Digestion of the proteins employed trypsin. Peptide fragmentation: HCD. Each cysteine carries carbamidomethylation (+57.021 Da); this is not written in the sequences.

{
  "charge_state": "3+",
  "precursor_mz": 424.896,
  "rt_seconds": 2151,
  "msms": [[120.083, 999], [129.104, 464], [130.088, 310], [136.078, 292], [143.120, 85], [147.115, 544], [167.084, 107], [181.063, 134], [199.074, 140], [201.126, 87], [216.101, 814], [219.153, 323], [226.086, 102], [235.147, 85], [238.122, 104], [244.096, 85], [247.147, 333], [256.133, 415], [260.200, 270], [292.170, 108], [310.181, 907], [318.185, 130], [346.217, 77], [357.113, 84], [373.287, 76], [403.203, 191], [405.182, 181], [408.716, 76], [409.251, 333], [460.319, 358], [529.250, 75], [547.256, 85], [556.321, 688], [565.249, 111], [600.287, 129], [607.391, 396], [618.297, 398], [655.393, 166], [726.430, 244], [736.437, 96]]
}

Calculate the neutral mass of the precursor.
That works out to 1271.666 Da: (m/z − 1.00728) × 3.

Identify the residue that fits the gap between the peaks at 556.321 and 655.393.
With a residue mass of 99.068, valine (V) matches the gap of 99.072.

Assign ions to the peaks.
{"y1": 147.12, "y2": 310.18, "y3": 409.25, "y4": 556.32, "y5": 655.39, "y6": 726.43, "b2": 216.10, "b5": 547.26, "b6": 618.30, "y1-H2O": 129.10, "y1-NH3": 130.09, "y2-H2O": 292.17, "b2-NH3": 199.07, "b5-H2O": 529.25, "b6-H2O": 600.29, "int VF-CO": 219.15, "int SPA-H2O": 238.12, "int VF": 247.15, "int SPA": 256.13, "int AVF": 318.19, "int VFV": 346.22, "int FSPA": 403.20, "Imm-F": 120.08, "Imm-Y": 136.08}

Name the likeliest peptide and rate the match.
1. SQFSPAVFVYK, near certain